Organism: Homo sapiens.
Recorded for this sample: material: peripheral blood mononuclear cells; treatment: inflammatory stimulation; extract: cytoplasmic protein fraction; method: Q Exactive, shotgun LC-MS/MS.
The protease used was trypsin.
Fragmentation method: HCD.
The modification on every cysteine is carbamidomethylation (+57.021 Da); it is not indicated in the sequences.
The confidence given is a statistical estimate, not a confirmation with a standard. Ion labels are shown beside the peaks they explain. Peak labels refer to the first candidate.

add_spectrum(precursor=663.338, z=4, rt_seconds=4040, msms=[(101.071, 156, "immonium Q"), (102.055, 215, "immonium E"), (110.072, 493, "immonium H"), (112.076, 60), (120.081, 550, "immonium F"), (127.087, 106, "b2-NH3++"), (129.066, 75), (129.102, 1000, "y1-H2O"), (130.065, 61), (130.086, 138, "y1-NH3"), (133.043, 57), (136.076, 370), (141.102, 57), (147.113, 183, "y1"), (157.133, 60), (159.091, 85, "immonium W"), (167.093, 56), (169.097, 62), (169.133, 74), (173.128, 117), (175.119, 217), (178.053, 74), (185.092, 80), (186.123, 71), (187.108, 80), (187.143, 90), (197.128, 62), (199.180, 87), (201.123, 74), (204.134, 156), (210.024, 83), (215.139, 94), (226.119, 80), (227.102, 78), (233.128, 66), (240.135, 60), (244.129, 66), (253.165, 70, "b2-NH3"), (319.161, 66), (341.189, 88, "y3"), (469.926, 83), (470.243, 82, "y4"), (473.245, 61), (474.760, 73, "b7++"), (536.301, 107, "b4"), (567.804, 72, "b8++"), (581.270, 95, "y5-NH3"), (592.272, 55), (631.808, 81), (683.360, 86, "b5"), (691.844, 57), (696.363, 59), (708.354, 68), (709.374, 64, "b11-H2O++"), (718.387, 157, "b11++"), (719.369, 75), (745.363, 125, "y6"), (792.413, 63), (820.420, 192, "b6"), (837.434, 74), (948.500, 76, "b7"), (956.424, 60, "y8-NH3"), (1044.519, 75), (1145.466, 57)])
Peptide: LRHEFHKWSTIIENNFQEGHK [very high, 98%]
PTMs: none | From protein: Interferon-induced GTP-binding protein Mx1 (MX1, P20591) | Location: 407-427 | Organism: Homo sapiens